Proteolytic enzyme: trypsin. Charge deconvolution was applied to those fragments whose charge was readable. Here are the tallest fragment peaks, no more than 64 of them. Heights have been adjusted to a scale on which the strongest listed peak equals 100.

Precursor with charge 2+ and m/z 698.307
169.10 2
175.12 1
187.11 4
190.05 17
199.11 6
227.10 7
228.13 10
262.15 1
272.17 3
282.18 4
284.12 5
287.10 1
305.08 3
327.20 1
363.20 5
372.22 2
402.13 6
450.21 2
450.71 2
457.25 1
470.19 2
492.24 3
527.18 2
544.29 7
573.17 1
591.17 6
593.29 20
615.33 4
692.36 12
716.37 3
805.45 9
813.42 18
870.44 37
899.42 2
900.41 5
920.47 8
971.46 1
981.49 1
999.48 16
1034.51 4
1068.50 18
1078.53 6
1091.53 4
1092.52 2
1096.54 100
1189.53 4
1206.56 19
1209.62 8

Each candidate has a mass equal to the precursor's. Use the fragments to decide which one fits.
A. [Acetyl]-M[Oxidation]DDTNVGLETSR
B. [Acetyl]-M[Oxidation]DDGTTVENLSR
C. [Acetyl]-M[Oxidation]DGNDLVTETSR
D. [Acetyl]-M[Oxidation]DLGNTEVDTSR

Answer: C
Matches (b and y ions) = 8 for A, 6 for B, 14 for C and 7 for D.

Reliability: 99%
Peak annotations:
175.12  y1 +R
262.15  y2 +S
363.20  y3 +T
492.24  y4 +E
593.29  y5 +T
692.36  y6 +V
805.45  y7 +L
920.47  y8 +D
1034.51  y9 +N
1091.53  y10 +G
1206.56  y11 +D
190.05  b1 +[Acetyl]-M[Oxidation]
305.08  b2 +D
591.17  b5 +GND
1189.53  y11-NH3
527.18  b5-CH4SO
573.17  b5-H2O
287.10  int. DGN
402.13  int. DGND